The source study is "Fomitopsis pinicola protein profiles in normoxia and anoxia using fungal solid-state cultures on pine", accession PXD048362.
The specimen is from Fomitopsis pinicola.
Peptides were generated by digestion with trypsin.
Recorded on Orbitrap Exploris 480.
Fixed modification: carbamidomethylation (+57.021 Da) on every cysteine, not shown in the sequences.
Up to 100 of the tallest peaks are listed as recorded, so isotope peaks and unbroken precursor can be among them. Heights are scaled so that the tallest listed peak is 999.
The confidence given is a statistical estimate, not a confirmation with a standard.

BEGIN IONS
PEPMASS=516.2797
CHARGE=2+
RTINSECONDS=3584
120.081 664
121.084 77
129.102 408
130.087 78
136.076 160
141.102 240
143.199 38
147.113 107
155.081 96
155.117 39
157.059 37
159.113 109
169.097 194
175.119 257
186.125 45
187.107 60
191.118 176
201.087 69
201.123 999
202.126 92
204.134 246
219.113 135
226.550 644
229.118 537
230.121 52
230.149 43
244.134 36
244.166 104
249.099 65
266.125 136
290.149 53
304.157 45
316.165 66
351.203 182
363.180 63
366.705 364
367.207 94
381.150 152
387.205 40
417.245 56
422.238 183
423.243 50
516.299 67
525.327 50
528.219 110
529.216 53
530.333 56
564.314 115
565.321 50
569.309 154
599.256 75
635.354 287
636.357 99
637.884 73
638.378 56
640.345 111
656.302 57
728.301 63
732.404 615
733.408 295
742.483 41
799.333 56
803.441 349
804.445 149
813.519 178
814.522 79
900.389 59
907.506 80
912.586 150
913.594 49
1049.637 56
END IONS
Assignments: 175.119 y1 | 417.245 y3 | 564.314 y4 | 635.354 y5 | 732.404 y6 | 366.705 y6 2+ | 803.441 y7 | 229.118 b2 | 201.123 a2 | 141.102 internal AP-CO | 169.097 internal AP | 191.118 internal AF-CO | 219.113 internal AF | 316.165 internal PAF | 387.205 internal APAF | 120.081 imm(F) | 121.084 imm(F) M+1 | 202.126 a2 M+1 | 230.121 b2 M+1 | 367.207 y6 2+ M+1 | 565.321 y4 M+1 | 636.357 y5 M+1 | 733.408 y6 M+1 | 804.445 y7 M+1
Suggested sequence: DIAPAFIER (0.99)
Molecular formula: C47H74N12O14 | Theoretical neutral mass: 1030.5447 Da | Precursor error: +0.1 ppm | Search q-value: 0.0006 | From protein: aldehyde dehydrogenase (NAD(+)) (FOMPIDRAFT_1037244, S8E0X2) | Residues: 330-338 | Measured neutral mass: 1030.545 Da | Order not shown by the fragments: D1-I2, I7-E8
Another precursor seems to contribute: VSSPGAHVALVEILR, charge 3, m/z 516.63; its peaks: 187.107 b2 | 530.333 y4 | 742.483 y6 | 813.519 y7 | 912.586 y8